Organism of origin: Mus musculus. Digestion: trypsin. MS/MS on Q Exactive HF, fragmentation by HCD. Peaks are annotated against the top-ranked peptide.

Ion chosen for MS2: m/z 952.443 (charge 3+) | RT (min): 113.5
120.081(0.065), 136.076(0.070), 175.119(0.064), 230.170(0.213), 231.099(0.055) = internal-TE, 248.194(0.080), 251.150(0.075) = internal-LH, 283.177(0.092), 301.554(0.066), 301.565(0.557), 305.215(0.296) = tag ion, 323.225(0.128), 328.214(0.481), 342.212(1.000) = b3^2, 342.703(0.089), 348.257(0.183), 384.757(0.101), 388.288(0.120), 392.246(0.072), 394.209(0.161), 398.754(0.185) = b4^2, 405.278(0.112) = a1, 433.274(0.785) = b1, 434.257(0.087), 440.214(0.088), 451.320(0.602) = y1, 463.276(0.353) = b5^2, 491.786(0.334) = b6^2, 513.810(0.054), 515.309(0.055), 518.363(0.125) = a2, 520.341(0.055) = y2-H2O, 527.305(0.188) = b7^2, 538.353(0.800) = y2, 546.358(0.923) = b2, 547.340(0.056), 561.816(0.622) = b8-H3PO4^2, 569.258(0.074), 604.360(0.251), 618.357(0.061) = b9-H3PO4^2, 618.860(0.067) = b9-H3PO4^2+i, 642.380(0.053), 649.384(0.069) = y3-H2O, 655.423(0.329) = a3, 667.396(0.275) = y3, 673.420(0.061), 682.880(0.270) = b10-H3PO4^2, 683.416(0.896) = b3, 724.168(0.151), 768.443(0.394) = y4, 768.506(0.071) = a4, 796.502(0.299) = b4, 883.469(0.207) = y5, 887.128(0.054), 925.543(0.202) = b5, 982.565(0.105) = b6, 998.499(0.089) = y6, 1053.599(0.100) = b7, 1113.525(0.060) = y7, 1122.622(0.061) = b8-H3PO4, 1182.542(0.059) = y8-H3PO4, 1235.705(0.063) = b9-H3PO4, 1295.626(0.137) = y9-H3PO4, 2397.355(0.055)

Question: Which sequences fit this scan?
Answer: [+304.2071]-QLHIEGAS[+79.9663]LELS[+79.9663]DDDTESK[+304.2071]
Assignment confidence: 90%

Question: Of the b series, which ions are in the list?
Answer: b1, b2, b3, b4, b5, b6 and b7.